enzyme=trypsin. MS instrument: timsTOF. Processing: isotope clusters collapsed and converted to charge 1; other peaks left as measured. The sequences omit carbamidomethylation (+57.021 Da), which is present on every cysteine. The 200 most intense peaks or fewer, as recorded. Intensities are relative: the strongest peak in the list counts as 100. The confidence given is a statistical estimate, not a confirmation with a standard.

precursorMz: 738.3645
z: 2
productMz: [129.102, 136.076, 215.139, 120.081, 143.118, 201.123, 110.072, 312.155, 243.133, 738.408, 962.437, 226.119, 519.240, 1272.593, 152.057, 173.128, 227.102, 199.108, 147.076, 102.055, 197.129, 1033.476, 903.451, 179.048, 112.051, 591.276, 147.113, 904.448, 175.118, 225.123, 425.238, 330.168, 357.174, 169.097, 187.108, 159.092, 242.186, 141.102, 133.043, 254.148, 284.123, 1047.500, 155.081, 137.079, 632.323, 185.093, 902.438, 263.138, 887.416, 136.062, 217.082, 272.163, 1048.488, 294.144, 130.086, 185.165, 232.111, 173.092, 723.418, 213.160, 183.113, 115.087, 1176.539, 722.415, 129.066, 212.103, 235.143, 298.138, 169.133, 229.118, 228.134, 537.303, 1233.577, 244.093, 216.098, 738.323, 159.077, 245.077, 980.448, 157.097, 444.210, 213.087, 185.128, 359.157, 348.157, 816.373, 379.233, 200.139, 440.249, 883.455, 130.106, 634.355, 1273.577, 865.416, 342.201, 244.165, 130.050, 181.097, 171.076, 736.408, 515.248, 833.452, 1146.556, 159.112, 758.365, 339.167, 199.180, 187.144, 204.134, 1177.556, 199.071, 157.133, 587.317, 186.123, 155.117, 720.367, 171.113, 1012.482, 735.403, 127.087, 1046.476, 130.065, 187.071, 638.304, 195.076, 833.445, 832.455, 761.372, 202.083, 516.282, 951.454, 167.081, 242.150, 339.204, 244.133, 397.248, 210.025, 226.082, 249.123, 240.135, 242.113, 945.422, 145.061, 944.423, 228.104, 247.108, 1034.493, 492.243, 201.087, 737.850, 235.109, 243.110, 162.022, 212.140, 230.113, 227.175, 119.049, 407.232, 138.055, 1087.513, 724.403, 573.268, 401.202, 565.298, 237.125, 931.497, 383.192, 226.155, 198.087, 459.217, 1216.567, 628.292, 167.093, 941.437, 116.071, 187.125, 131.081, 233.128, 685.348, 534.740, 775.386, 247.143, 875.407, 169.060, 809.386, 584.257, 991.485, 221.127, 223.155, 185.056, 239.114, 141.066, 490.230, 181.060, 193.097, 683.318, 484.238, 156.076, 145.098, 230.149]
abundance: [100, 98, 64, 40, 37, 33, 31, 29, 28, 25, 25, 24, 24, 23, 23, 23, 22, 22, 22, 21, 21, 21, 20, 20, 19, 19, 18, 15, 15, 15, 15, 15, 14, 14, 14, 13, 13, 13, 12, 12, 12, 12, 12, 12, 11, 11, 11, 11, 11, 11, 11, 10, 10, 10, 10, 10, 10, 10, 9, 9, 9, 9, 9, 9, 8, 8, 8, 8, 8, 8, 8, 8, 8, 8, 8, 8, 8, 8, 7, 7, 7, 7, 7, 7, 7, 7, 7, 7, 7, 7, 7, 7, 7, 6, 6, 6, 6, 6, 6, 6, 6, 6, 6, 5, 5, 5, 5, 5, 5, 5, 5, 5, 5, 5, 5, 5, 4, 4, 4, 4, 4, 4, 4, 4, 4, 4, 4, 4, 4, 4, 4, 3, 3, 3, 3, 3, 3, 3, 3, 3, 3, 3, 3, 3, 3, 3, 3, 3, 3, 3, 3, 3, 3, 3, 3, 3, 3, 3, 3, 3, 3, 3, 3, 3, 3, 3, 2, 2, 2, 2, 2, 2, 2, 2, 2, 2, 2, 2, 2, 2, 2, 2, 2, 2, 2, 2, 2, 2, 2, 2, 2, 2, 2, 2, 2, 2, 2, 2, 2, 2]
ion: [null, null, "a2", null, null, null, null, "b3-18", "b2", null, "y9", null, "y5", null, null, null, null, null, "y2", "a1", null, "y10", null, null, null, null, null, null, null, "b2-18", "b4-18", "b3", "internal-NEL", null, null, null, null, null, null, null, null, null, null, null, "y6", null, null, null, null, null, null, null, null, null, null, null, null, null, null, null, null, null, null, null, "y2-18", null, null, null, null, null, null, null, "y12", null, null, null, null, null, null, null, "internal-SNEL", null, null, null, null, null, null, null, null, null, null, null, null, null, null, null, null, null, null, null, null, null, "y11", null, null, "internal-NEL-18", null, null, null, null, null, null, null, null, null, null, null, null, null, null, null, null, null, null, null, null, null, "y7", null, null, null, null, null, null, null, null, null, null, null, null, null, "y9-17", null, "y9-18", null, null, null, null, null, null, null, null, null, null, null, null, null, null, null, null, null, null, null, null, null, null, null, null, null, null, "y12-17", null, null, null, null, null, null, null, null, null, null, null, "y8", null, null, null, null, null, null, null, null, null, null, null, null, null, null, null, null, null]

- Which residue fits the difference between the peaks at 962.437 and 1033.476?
  Gap of 71.039 observed, consistent with residue mass 71.037 for alanine (A).

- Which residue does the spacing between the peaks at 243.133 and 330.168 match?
  Gap 87.035: serine (S), residue mass 87.032.

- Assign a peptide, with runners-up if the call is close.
  ELSLASNELKDEGA - 0.99